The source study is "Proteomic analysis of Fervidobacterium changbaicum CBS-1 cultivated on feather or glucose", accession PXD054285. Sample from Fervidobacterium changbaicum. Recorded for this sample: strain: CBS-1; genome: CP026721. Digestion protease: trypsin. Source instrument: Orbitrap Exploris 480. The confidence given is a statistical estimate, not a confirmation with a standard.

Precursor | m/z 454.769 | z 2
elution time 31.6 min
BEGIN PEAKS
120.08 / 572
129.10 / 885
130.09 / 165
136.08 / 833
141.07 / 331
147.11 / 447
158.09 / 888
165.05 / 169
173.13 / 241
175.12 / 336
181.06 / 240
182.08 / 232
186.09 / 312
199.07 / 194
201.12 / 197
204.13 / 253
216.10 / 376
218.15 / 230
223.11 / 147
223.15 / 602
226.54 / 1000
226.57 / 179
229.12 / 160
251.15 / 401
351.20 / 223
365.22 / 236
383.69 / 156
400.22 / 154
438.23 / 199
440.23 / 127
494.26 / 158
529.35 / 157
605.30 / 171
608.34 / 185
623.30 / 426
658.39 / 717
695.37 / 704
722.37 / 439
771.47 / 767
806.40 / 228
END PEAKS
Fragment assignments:
* 158.09 = y1-NH3
* 175.12 = y1
* 223.15 = a2
* 251.15 = b2
* 529.35 = y4
* 658.39 = y5
* 771.47 = y6
Sequence: HLEQLLR
Certainty: high, 95%
Not ruled out: none close
PTMs: none; Elemental formula: C40H69N13O11; Monoisotopic mass: 907.5240 Da; Explained intensity: 27%; Cleavages seen: 4 of 6; Protein: MarR family transcriptional regulator (CBS1_02130, A0ABX5QQG9); Protein positions: 19-25; Protein's organism: Fervidobacterium changbaicum; Peptide ends: one end was not made by the enzyme